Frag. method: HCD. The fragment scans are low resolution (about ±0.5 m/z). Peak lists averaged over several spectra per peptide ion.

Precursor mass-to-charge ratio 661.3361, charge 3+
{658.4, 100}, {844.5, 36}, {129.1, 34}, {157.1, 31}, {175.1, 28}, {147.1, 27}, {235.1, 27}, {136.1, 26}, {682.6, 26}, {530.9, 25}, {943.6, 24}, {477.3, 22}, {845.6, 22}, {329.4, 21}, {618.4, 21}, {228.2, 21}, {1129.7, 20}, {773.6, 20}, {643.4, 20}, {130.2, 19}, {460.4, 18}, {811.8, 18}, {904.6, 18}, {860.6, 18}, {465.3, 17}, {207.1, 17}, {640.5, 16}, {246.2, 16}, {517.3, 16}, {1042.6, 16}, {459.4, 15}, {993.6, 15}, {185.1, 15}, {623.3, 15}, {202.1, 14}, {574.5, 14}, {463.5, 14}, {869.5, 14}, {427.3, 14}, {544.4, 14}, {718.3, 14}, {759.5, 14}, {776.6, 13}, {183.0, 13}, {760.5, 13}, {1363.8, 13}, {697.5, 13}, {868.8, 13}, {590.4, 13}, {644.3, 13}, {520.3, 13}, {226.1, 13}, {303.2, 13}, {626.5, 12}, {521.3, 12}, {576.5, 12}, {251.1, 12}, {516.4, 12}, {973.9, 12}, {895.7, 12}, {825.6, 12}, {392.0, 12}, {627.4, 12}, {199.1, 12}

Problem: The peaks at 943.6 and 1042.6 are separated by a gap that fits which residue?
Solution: That is a gap of 99.0, so it matches valine (V) (residue mass 99.1).

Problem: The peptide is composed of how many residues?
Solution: 20 amino acid residues.

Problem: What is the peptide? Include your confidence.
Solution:
1. SSASNTAPHSVVADPTTLAR [99%]

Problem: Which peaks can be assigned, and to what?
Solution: 147.1 a2 | 157.1 y1-H2O or b2-H2O | 175.1 b2 or y1 | 228.2 b3-H2O or y2-H2O | 246.2 y2 or b3 | 427.3 b9++ | 460.4 y4 | 520.3 b11++ or a6 | 544.4 y5-NH3 | 658.4 y6 | 682.6 y13++ | 759.5 y15-H2O++ | 825.6 y16++ | 844.5 y8 | 845.6 y8 13C | 868.8 y17++ or b18++ | 895.7 b19-H2O++ or y18-H2O++ | 904.6 y18++ or b19++ | 943.6 y9 | 1042.6 y10 | 1129.7 y11 | 1363.8 y13

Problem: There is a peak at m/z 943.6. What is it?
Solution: m/z 943.6 = y9; the last 9 residues (VADPTTLAR), charge 1+.

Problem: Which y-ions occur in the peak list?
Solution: y4, y6, y8, y9, y10, y11, y13 and y16.

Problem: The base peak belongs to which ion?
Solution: The peak at m/z 658.4 is the ion y6, which here means the last 6 residues (PTTLAR), charge 1+.